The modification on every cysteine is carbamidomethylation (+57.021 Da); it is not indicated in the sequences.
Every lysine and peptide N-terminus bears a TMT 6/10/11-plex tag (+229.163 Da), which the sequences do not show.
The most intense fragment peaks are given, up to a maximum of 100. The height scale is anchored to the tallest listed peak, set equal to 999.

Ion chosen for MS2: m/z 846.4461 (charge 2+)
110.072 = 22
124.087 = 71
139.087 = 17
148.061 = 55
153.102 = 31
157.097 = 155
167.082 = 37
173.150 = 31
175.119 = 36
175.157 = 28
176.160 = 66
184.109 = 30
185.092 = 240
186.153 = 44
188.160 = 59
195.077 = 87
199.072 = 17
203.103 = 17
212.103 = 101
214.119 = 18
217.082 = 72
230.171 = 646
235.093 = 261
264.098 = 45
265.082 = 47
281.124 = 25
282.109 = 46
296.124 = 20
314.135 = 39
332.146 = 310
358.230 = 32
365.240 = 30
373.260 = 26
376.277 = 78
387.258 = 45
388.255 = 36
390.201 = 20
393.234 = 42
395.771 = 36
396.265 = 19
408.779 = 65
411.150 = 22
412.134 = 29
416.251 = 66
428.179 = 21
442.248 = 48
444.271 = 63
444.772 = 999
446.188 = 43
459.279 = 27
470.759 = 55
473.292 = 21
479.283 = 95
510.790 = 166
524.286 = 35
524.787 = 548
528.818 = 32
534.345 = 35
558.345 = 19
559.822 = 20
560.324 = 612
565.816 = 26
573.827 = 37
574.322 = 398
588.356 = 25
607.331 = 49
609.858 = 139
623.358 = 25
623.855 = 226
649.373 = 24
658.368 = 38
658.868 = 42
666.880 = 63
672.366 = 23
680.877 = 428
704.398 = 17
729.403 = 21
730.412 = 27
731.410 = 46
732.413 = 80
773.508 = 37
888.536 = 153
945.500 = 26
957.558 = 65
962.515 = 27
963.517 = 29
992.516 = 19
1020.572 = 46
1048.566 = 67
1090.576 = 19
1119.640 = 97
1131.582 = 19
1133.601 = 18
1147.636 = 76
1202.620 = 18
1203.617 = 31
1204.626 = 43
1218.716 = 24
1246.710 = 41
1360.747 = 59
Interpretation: WKDCVVNPSE
Certainty: almost certain
Alternatives: none in contention
Elemental formula: C69[13C]8H120N16[15N]2O22S | Precursor error: +1.3 ppm | Matched intensity: 37% | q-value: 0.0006 | Residues whose order the peaks leave open: none
Annotation: 230.171 = tag ion, 680.877 = b7²⁺, 574.322 = b5²⁺, 332.146 = y3, 235.093 = y2, 623.855 = b6²⁺, 888.536 = b3, 1119.640 = a5, 1147.636 = b5, 217.082 = y2-H2O, 1048.566 = b4, 416.251 = b1, 1360.747 = b7, 148.061 = y1, 1020.572 = a4, 446.188 = y4, 1246.710 = b6, 314.135 = y3-H2O, 773.508 = b2, 388.255 = a1, 1218.716 = a6, 672.366 = b7-NH3²⁺, 729.403 = b8²⁺, 428.179 = y4-H2O

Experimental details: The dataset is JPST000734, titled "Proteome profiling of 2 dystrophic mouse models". Taxon: Mus musculus. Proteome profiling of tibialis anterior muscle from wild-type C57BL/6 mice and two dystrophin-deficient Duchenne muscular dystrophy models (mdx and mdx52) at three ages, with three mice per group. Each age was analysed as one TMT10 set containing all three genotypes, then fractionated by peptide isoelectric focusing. Sample conditions: strain: C57BL/6 background; material: tibialis anterior muscle; health: mixed: healthy and Duchenne muscular dystrophy models; time: 16 weeks of age; multiplexed genotypes: wild type, mdx, mdx52 (3 mice each); fraction: IEF fraction 44. The digestion used trypsin. Mass spectrometer Q Exactive, fragmentation HCD.